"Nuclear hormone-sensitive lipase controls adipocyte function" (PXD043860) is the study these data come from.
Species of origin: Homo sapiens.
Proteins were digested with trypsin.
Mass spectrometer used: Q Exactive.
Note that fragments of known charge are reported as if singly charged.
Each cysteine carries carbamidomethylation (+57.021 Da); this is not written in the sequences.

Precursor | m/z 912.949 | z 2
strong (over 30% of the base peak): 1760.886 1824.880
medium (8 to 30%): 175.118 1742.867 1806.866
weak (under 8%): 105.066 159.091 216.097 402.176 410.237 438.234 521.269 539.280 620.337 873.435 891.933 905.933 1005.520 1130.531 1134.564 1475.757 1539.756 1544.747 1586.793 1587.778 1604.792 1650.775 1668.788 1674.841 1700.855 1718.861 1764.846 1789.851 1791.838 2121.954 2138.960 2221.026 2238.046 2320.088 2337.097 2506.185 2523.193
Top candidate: LGDLYEEEM(+15.99)RELRR (0.90)
PTMs: oxidation on M9; Formula: C76H125N23O27S; Calculated mass: 1823.8836 Da; Matched intensity: 42%; Cleavages seen: 4 of 13; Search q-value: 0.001; Protein: Vimentin (VIM, P08670); Protein positions: 146-159; Species: Homo sapiens; Order not fixed by the main ion series: L1-D3, L4-E6, E8-R13
Annotation:
| m/z | ion |
|---|---|
| 1824.880 | parent |
| 175.118 | y1 |
| 1650.775 | b13 |
| 1539.756 | y11 |
| 1134.564 | y8 |
| 1005.520 | y7 |
| 1475.757 | y11-CH4SO |